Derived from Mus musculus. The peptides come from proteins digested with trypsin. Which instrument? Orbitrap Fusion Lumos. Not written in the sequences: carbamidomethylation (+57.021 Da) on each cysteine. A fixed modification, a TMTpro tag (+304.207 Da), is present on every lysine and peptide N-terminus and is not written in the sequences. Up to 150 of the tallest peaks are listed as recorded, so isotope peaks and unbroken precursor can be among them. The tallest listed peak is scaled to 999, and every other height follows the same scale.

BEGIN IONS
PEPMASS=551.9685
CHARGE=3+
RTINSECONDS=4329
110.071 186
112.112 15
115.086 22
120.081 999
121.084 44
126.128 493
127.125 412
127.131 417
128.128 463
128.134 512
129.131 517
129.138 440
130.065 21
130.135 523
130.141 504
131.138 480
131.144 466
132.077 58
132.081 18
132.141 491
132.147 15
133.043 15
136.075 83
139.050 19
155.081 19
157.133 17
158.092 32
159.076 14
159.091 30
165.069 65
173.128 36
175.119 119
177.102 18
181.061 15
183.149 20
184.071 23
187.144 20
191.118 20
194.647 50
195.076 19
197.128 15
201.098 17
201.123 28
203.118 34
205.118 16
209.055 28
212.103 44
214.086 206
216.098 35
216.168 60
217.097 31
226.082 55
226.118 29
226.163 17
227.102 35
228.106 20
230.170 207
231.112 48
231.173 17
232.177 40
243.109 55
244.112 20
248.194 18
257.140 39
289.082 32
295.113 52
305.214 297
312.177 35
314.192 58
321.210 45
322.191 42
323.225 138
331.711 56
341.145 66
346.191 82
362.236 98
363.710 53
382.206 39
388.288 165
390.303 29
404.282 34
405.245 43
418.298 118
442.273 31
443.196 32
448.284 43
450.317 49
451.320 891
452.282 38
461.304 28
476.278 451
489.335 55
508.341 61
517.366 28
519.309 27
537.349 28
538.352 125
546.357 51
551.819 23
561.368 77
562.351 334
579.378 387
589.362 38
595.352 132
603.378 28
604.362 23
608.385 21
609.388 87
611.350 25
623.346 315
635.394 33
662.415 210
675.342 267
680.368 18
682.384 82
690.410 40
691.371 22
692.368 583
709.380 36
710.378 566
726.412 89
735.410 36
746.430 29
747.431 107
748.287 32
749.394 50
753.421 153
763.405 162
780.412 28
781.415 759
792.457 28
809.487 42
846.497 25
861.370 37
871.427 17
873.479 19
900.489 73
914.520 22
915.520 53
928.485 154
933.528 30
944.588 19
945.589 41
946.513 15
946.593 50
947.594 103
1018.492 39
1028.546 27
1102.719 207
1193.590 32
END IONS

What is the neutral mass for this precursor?
Using (m/z − 1.00728) × 3, the mass is 1652.884 Da.

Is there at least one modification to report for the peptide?
Yes. To be listed: oxidation on M7.

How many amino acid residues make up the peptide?
9 amino acid residues.

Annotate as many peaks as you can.
451.320: y1
226.163: y1++
579.378: y2
726.412: y3
363.710: y3++
873.479: y4
362.236: b1
476.278: b2
623.346: b3
710.378: b4
781.415: b5
928.485: b6
561.368: y2-H2O
562.351: y2-NH3
662.415: y3-CH4SO
709.380: y3-NH3
331.711: y3-CH4SO++
809.487: y4-CH4SO
692.368: b4-H2O
763.405: b5-H2O
448.284: a2
595.352: a3
682.384: a4
753.421: a5
900.489: a6
159.076: internal SA
295.113: internal FM(ox)
120.081: immonium F
305.214: tag ion
126.128: reporter
127.125: reporter
127.131: reporter
128.128: reporter
128.134: reporter
129.131: reporter
129.138: reporter
130.135: reporter
130.141: reporter
131.138: reporter
131.144: reporter
132.141: reporter
132.147: reporter
121.084: immonium F isotope

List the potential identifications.
GNFSAFM(ox)QK
Confidence: almost certain
Looks chimeric with: LQGSGVSLASK (3+, m/z 552.34): y2 538.352, b2 546.357, b3 603.378, y3 609.388, b4 690.410, b5 747.431, b6 846.497, b7 933.528